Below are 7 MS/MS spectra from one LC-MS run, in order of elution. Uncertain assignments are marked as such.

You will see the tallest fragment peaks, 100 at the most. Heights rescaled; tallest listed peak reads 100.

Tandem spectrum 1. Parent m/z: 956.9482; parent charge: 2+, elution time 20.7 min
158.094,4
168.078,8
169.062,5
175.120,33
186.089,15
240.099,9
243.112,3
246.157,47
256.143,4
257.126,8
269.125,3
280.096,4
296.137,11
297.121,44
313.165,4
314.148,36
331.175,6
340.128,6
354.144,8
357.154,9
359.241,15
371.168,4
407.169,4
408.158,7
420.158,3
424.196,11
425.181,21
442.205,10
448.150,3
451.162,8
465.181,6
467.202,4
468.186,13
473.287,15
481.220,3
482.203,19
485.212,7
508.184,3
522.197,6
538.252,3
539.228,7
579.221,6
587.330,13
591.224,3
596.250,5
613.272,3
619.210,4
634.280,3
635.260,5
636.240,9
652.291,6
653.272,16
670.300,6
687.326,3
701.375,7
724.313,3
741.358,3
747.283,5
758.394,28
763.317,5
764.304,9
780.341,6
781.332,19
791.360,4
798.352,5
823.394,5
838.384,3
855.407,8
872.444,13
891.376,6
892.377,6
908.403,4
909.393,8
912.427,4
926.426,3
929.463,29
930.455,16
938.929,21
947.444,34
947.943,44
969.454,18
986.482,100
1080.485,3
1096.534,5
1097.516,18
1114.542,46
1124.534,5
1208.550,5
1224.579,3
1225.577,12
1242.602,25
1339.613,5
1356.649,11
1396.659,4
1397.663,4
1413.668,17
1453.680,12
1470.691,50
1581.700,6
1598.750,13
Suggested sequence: QGQQGGNQQGGNGNNNIAR with an M+1 precursor [0.99]
Calculated monoisotopic mass: 1910.8692 Da; Measured neutral mass: 1911.882 Da (M+1 peak)
Fragment assignments: {"y(1)": 175.120, "y(2)": 246.157, "y(3)": 359.241, "y(4)": 473.287, "y(5)": 587.330, "y(6)": 701.375, "y(7)": 758.394, "y(8)": 872.444, "y(9)": 929.463, "y(10)": 986.482, "y(11)": 1114.542, "y(12)": 1242.602, "y(13)": 1356.649, "y(14)": 1413.668, "y(15)": 1470.691, "y(16)": 1598.750, "b(2)": 186.089, "b(3)": 314.148, "b(4)": 442.205, "b(7)": 670.300, "b(8)": 798.352, "y(8)-17": 855.407, "y(9)-17": 912.427, "y(10)-17": 969.454, "y(11)-17": 1097.516, "y(12)-17": 1225.577, "y(13)-17": 1339.613, "y(16)-17(2+)": 791.360, "b(2)-18": 168.078, "b(2)-17": 169.062, "b(3)-18": 296.137, "b(3)-17": 297.121, "b(4)-18": 424.196, "b(4)-17": 425.181, "b(5)-18": 481.220, "b(5)-17": 482.203, "b(6)-17": 539.228, "b(7)-17": 653.272, "b(8)-18": 780.341, "b(8)-17": 781.332, "b(9)-18": 908.403, "b(9)-17": 909.393, "a(2)": 158.094, "prec-18(2+)": 947.444, "prec-17(2+)": 947.943, "int(NQ)": 243.112, "int(QQ)": 257.126, "int(QGGN)": 357.154, "int(NQQ)": 371.168}

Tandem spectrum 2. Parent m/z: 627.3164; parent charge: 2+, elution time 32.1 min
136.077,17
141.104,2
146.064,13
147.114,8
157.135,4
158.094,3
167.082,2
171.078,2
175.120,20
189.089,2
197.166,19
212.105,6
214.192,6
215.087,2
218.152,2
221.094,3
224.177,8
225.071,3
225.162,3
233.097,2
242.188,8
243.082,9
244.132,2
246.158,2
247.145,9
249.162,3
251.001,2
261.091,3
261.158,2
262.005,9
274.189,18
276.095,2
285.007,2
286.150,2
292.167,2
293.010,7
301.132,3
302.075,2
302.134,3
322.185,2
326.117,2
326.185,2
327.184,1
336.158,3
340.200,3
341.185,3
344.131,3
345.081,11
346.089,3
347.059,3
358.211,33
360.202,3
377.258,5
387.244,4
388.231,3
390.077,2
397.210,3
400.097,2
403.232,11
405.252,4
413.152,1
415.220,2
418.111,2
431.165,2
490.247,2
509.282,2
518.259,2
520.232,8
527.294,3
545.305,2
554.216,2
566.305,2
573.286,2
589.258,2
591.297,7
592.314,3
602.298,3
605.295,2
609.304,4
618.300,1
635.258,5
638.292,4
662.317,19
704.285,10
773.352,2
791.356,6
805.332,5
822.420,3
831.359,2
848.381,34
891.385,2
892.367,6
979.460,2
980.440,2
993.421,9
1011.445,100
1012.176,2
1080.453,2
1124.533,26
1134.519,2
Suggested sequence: KIYGEGSDEVR with an M+1 precursor [0.99]
Calculated monoisotopic mass: 1251.6095 Da; Measured neutral mass: 1252.618 Da (M+1 peak)
Fragment assignments: {"y(1)": 175.120, "y(2)": 274.189, "y(3)": 403.232, "y(4)": 518.259, "y(5)": 605.295, "y(6)": 662.317, "y(7)": 791.356, "y(8)": 848.381, "y(9)": 1011.445, "y(10)": 1124.533, "b(2)": 242.188, "b(3)": 405.252, "y(1)-17": 158.094, "y(7)-18": 773.352, "y(8)-17": 831.359, "b(2)-18": 224.177, "b(2)-17": 225.162, "b(3)-18": 387.244, "a(2)": 214.192, "a(3)": 377.258, "prec-17(2+)": 618.300, "int(YG)": 221.094, "immonium Y": 136.077}

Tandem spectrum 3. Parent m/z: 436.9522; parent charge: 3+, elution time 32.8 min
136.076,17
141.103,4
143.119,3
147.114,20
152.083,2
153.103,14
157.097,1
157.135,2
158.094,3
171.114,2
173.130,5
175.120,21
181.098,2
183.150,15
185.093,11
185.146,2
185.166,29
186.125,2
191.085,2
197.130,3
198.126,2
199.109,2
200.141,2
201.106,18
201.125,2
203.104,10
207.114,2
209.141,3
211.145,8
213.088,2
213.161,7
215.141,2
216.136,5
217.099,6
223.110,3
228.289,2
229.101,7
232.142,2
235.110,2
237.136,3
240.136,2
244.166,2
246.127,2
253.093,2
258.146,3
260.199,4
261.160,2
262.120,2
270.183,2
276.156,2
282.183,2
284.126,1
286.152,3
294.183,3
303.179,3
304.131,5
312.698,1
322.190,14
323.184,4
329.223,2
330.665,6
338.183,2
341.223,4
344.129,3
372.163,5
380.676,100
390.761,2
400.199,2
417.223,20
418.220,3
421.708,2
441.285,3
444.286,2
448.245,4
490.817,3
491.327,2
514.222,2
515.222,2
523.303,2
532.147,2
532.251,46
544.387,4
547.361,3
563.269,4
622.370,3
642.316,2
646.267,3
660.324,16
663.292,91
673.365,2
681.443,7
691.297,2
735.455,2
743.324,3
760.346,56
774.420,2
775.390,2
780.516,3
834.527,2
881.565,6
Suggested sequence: SKLVTVHK(+57.02)VLK [0.40]; else something else [0.60]
Measured neutral mass: 1307.835 Da
Fragment assignments: {"y(1)": 147.114, "y(2)": 260.199, "y(4)": 544.387, "y(5)": 681.443, "y(5)(2+)": 341.223, "y(6)": 780.516, "y(6)(2+)": 390.761, "y(7)": 881.565, "y(7)(2+)": 441.285, "y(8)(2+)": 490.817, "y(9)(2+)": 547.361, "b(2)": 216.136, "b(3)": 329.223, "b(2)-18": 198.126, "b(2)-17": 199.109}

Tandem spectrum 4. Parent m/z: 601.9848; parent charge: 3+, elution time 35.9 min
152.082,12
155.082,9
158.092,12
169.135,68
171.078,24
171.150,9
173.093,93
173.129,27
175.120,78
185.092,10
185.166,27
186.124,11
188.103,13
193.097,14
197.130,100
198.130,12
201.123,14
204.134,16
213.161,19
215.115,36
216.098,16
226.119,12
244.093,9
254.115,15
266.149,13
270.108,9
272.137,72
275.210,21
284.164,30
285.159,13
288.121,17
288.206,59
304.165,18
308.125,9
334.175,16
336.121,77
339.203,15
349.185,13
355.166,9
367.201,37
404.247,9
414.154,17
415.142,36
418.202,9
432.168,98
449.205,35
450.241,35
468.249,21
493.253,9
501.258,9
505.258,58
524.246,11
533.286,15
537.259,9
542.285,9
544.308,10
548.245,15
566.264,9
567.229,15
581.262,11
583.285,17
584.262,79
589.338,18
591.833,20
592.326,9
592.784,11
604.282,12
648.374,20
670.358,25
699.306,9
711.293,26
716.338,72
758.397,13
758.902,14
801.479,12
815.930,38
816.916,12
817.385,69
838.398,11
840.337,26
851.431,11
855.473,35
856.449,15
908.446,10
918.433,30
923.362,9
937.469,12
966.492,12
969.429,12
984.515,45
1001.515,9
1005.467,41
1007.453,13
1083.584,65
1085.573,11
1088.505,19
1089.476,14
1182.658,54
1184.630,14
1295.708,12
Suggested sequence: TADGYIVVEGKHEEKK with an M+1 precursor [0.99]
Calculated monoisotopic mass: 1801.9210 Da; Measured neutral mass: 1802.933 Da (M+1 peak)
Fragment assignments: {"y(2)": 275.210, "y(3)": 404.247, "y(4)": 533.286, "y(5)": 670.358, "y(7)": 855.473, "y(8)": 984.515, "y(9)": 1083.584, "y(9)(2+)": 542.285, "y(10)": 1182.658, "y(10)(2+)": 591.833, "y(11)(2+)": 648.374, "y(14)(2+)": 815.930, "b(2)": 173.093, "b(3)": 288.121, "y(8)-18": 966.492, "b(2)-18": 155.082, "b(3)-18": 270.108, "int(ADG)": 244.093, "int(GYI)": 334.175, "int(DGY)": 336.121, "int(DGYI)": 449.205, "int(KHEE)": 524.246}

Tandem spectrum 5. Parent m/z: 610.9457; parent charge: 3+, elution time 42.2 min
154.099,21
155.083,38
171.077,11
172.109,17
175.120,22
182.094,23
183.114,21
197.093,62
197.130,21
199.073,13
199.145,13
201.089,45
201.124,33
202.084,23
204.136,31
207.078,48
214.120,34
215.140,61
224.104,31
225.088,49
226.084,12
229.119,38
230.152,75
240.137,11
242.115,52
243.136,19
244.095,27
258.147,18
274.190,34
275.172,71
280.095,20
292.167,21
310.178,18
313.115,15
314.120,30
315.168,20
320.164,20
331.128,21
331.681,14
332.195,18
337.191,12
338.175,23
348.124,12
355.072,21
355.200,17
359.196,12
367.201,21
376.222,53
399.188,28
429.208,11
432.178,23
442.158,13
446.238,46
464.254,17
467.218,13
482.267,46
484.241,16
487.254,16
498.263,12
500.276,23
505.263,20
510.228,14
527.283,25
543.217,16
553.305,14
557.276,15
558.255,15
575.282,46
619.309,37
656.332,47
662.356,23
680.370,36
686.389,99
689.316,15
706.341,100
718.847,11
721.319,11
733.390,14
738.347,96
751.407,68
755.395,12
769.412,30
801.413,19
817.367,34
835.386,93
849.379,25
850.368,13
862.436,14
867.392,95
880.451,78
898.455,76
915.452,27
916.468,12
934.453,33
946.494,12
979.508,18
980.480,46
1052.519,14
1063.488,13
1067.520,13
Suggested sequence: QAMAEM(+15.99)THNDPSVEVR [0.60]; else QAM(+15.99)AEMTHNDPSVEVR [0.05]; else something else [0.35]
The fragments leave the site open.
Measured neutral mass: 1829.815 Da
Fragment assignments (best match): {"y(1)": 175.120, "y(2)": 274.190, "y(6)": 686.389, "y(7)": 801.413, "y(8)": 915.452, "y(9)": 1052.519, "b(2)-18": 182.094, "b(3)-17": 314.120, "a(2)": 172.109}

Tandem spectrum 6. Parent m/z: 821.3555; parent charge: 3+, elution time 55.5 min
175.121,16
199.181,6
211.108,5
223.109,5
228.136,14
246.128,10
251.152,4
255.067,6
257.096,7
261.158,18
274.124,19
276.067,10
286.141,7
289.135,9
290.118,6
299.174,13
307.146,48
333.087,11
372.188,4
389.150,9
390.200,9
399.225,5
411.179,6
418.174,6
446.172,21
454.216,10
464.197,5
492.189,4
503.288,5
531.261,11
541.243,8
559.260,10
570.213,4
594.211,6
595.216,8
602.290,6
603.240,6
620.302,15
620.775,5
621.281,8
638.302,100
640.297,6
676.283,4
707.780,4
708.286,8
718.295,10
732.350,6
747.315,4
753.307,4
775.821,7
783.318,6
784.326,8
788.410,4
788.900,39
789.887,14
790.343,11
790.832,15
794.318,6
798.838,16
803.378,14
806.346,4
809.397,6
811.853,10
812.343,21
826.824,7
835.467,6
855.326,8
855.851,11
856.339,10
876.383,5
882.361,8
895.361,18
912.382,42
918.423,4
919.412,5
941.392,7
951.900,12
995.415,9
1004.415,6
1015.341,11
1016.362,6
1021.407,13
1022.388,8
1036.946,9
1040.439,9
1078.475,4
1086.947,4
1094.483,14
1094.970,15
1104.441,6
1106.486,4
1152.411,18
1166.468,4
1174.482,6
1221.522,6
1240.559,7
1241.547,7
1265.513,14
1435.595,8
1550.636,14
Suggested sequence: LC(+57.02)DGILHC(+57.02)HDRSDEDPSFC(+57.02)K with an M+1 precursor [0.99]
Calculated monoisotopic mass: 2460.0257 Da; Measured neutral mass: 2461.045 Da (M+1 peak)
Fragment assignments: {"y(2)": 307.146, "y(3)": 454.216, "y(4)": 541.243, "y(5)": 638.302, "y(7)": 882.361, "y(10)(2+)": 620.775, "y(13)(2+)": 826.824, "y(14)(2+)": 895.361, "y(15)(2+)": 951.900, "y(17)(2+)": 1036.946, "y(18)(2+)": 1094.483, "y(19)(2+)": 1174.482, "b(2)": 274.124, "b(3)": 389.150, "b(4)": 446.172, "b(5)": 559.260, "b(7)": 809.397, "b(9)": 1106.486, "b(10)": 1221.522, "b(13)(2+)": 790.343, "b(15)(2+)": 912.382, "b(17)(2+)": 1004.415, "y(2)-18": 289.135, "y(2)-17": 290.118, "y(5)-17": 621.281, "b(17)-18(2+)": 995.415, "a(2)": 246.128, "a(4)": 418.174, "a(5)": 531.261, "int(DGI)": 286.141, "int(C(+57.02)DG)": 333.087, "int(DGIL)": 399.225}

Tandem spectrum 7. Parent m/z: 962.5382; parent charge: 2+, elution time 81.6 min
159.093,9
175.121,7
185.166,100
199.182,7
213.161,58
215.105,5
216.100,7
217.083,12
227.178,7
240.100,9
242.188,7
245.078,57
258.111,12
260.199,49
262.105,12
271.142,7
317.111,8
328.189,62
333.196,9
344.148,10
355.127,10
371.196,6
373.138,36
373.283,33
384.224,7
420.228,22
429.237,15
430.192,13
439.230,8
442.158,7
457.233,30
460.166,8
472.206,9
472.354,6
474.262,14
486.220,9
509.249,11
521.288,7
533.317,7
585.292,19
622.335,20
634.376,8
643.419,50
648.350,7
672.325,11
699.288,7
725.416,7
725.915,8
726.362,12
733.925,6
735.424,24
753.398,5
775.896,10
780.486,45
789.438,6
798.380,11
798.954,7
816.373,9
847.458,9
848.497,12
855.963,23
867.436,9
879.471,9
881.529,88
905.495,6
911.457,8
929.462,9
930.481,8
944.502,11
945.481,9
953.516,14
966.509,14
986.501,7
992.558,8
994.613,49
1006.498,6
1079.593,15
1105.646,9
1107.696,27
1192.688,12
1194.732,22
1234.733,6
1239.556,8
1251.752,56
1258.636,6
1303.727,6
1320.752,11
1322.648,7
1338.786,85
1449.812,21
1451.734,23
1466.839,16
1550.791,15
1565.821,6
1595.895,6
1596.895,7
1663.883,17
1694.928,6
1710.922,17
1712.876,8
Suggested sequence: LVDEQSGSLITHGNVLIK with an M+1 precursor [0.99]
Calculated monoisotopic mass: 1922.0473 Da; Measured neutral mass: 1923.062 Da (M+1 peak)
Fragment assignments: {"y(2)": 260.199, "y(3)": 373.283, "y(4)": 472.354, "y(6)": 643.419, "y(7)": 780.486, "y(8)": 881.529, "y(9)": 994.613, "y(10)": 1107.696, "y(11)": 1194.732, "y(12)": 1251.752, "y(13)": 1338.786, "y(14)": 1466.839, "y(14)(2+)": 733.925, "y(15)": 1595.895, "y(16)": 1710.922, "y(16)(2+)": 855.963, "y(17)(2+)": 905.495, "b(2)": 213.161, "b(3)": 328.189, "b(4)": 457.233, "b(5)": 585.292, "b(6)": 672.325, "b(8)": 816.373, "b(9)": 929.462, "b(14)": 1451.734, "b(14)(2+)": 726.362, "b(15)": 1550.791, "b(15)(2+)": 775.896, "b(16)": 1663.883, "y(2)-18": 242.188, "y(12)-17": 1234.733, "y(14)-17": 1449.812, "y(14)-17(2+)": 725.416, "y(15)-18(2+)": 789.438, "b(9)-18": 911.457, "a(2)": 185.166, "a(4)": 429.237, "prec-17(2+)": 953.516, "int(LI-28)": 199.182, "int(VD)": 215.105, "int(QS)": 216.100, "int(DE-28)": 217.083, "int(LI)": 227.178, "int(EQ-18)": 240.100, "int(DE)": 245.078, "int(EQ)": 258.111, "int(GNV)": 271.142, "int(VDE)": 344.148, "int(DEQ-18)": 355.127, "int(DEQ)": 373.138, "int(VDEQ)": 472.206, "y(14)-17(2+) 13C": 725.915, "y(15) 13C": 1596.895}

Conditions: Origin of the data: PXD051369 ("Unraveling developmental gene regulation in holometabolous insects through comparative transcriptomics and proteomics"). The sample is from Bombyx mori. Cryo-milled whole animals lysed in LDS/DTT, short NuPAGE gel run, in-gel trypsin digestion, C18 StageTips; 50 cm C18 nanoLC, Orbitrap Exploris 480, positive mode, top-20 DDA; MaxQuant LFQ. Proteolysis: trypsin. Instrument = Orbitrap Exploris 480; fragmentation = HCD.